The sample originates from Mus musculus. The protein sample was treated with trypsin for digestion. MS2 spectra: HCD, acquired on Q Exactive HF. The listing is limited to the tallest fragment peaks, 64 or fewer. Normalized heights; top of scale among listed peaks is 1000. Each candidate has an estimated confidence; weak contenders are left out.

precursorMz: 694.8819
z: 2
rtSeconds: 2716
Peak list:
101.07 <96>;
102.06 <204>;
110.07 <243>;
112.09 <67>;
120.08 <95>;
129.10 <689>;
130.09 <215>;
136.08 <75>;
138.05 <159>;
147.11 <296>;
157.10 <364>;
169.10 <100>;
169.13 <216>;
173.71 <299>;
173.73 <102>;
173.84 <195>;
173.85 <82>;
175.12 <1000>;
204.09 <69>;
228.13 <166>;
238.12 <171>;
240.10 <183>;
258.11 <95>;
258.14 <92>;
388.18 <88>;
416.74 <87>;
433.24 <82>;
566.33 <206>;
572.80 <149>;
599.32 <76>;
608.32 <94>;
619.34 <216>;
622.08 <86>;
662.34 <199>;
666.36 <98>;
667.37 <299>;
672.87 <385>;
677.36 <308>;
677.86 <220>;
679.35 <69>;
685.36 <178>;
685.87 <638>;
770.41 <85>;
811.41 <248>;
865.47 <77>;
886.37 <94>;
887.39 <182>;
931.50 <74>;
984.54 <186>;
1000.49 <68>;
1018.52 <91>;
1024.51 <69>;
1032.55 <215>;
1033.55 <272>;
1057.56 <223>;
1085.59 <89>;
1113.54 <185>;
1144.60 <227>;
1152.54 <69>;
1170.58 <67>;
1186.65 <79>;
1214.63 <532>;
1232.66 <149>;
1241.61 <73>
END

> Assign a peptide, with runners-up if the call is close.
GVASGLRETITER - 0.99

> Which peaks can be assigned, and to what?
  102.06 Imm-E
  112.09 Imm-R-NH3
  129.10 a2
  157.10 b2
  175.12 y1
  228.13 b3
  258.14 int VAS
  388.18 y3-NH3
  572.80 y10-NH3 2+
  599.32 b12-NH3 2+
  608.32 y11-NH3 2+
  619.34 y5
  666.36 y12 2+
  685.87 precursor-H2O 2+
  770.41 b8
  984.54 b10
  1057.56 y9-NH3
  1085.59 b11
  1144.60 y10-NH3
  1214.63 b12
  1232.66 y11

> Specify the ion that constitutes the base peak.
Ion y1 is the peak at m/z 175.12: the last residue (R), charge 1+.

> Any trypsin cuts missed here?
The count is 1, after R7.

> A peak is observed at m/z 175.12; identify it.
m/z 175.12 is y1: the last residue (R), charge 1+.

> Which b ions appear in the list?
b2, b3, b8, b10, b11 and b12.